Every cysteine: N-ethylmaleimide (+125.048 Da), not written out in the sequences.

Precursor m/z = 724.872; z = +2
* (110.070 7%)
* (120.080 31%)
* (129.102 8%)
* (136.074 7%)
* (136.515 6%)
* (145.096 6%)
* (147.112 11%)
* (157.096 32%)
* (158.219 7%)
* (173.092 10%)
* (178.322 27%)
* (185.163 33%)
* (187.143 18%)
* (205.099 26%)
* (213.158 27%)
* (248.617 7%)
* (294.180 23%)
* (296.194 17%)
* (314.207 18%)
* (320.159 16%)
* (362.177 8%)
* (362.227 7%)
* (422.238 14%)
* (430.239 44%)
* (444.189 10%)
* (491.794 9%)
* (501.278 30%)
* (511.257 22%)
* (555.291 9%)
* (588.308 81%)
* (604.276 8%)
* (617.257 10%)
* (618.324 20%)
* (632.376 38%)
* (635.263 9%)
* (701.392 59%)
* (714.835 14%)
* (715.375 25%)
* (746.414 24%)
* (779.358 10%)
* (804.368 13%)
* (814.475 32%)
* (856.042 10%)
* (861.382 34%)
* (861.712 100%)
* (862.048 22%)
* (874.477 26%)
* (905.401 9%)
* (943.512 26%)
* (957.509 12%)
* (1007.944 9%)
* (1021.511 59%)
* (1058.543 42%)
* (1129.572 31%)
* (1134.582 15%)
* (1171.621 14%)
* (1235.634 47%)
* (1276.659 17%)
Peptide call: TAFADELLSAPASR
Confidence in the match: confident, 99%
Could also be: none found
Modifications: none | Matched intensity: 37% | Backbone bonds with an ion: 9 of 13 | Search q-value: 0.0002 | Order not fixed by the main ion series: T1-A2, P11-R14
Assignments: 120.080: immonium F, 145.096: a2, 173.092: b2, 296.194: int(LLS-H2O), 314.207: int(LLS), 320.159: b3, 430.239: y4, 501.278: y5, 588.308: y6, 617.257: b6-H2O, 635.263: b6, 701.392: y7, 814.475: y8, 943.512: y9, 1058.543: y10, 1129.572: y11, 1276.659: y12

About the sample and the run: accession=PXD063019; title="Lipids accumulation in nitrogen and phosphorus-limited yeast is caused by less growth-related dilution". The study covers Yarrowia lipolytica and Rhodotorula toruloides. Sample details: strain: IFO0880; material: cells; method: label-free data-dependent acquisition, Orbitrap Fusion Lumos. The protease used was trypsin. How were the ions fragmented? By HCD.